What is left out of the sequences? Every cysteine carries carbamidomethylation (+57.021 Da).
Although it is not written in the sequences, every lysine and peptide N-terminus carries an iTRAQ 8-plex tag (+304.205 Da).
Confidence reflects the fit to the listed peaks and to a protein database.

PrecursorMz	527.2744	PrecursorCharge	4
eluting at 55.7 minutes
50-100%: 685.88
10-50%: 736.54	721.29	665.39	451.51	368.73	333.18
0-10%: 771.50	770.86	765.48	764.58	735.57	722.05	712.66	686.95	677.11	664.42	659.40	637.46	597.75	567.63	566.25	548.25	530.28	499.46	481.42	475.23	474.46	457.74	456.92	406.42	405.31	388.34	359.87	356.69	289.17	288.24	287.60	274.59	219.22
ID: TCVAPDVFAENM[Oxidation]K
Conf.: 0.99
Theoretical neutral mass: 2105.0747 Da; Source protein: Hydroxymethylglutaryl-CoA synthase, cytoplasmic (Hmgcs1, P17425); Observed mass: 2105.068 Da
Fragment assignments: y9 2+ at 685.88 | b4 2+ at 368.73 | b3 at 665.39 | y1 at 451.51 | b4 at 736.54 | y10 2+ at 721.29 | y9-H2O 2+ at 677.11 | b2 at 566.25 | y5 2+ at 456.92

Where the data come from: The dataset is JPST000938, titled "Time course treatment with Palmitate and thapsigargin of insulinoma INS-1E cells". Sampled organism(s): Rattus rattus. Sample details: material: INS-1E insulinoma cells; strain: INS-1E. Digestion protease: trypsin. Mass spectrometer LTQ Orbitrap Velos, fragmentation CID. Fragment masses are of low resolution, good to about 0.5 m/z.